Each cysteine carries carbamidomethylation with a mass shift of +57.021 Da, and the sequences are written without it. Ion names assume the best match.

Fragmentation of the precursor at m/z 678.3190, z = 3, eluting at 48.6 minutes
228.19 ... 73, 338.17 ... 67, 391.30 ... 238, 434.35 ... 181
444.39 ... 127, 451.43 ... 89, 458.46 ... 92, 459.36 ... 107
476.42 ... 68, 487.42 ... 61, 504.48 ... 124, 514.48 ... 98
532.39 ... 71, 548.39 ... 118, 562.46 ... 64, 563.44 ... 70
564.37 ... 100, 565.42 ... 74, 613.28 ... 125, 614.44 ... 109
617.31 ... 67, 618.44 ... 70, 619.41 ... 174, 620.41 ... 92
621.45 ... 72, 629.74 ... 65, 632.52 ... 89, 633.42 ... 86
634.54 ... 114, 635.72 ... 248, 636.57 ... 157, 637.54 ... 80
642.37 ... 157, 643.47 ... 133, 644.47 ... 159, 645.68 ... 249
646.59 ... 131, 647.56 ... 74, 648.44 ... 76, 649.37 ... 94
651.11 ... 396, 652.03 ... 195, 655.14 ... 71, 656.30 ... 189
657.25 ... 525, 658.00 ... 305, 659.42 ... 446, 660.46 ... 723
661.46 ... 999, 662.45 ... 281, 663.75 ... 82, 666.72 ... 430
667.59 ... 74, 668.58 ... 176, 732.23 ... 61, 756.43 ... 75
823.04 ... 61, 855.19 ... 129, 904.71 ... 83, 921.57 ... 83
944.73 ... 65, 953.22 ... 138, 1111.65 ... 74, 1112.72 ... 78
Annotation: -
Sequence: not identified
Measured neutral mass: 2031.935 Da

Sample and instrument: Organism: Homo sapiens. Experimental condition: material: carotid atherosclerotic plaque tissue; clinical group: carotid atherosclerosis; method: SDS-PAGE in-gel tryptic digest, label-free LC-MS/MS; fraction: gel band 11. The proteins were cleaved with trypsin. These are CID spectra. Fragment m/z values are accurate only to about 0.5.